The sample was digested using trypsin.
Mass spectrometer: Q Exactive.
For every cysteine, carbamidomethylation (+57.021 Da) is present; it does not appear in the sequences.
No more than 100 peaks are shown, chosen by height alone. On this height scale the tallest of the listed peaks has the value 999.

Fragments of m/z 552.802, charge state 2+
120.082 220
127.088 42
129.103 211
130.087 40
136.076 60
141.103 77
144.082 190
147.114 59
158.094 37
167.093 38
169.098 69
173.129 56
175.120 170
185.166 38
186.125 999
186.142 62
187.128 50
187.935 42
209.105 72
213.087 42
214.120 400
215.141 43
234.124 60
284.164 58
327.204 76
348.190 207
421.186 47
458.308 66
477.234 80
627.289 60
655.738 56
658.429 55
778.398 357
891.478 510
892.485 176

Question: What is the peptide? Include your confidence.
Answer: NVISTIESNK
Probability correct: 99%
Next best: none

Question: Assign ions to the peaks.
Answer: 129.103: y1-18, 130.087: y1-17, 147.114: y1, 186.125: a2, 187.128: a2 13C, 214.120: b2, 215.141: int(TI), 327.204: b3, 348.190: y3, 477.234: y4, 778.398: y7, 891.478: y8, 892.485: y8 13C

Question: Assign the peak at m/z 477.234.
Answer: The peak at m/z 477.234 is assigned to y4, which represents the last 4 residues (ESNK), charge 1+.

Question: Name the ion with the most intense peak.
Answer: Peak m/z 186.125 -> a2: the first 2 residues (NV), charge 1+, minus CO.

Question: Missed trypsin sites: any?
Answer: None present.

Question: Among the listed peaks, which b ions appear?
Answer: b2 and b3.